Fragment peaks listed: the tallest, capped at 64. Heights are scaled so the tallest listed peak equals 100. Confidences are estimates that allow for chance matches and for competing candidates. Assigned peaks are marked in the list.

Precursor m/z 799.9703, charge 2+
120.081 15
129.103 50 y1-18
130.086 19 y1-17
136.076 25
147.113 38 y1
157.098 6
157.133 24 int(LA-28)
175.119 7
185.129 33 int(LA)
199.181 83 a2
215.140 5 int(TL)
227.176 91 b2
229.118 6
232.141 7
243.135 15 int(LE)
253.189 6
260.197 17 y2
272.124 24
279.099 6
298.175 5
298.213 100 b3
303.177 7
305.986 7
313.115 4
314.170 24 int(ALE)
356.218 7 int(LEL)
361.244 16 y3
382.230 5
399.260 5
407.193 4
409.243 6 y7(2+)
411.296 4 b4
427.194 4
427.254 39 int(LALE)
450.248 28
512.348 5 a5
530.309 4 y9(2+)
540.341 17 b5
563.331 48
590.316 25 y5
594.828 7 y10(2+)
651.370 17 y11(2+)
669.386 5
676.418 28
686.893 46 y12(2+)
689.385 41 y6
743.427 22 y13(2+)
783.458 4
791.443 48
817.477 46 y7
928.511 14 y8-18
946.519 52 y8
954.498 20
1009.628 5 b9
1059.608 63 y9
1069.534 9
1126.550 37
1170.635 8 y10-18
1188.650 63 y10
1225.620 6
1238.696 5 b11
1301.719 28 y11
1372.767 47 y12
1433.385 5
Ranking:
* ILALELEKVNDTLK (99%)
Modifications: none; Precursor error: -1.9 ppm; Explained intensity: 74%; Backbone bonds with an ion: 12 of 13; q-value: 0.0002; Source protein: Transcriptional regulator, sigma-54-dependent (prdR, Q17ZY8); Residues: 243-256; Organism: Clostridioides difficile

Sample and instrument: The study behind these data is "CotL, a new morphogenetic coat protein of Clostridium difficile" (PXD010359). The sample was sourced from Clostridioides difficile 630. Recorded for this sample: strain: 630; material: spores; extract: total spore proteins, urea 8 M. Protease: trypsin. Acquisition details: instrument Q Exactive HF, fragmentation HCD.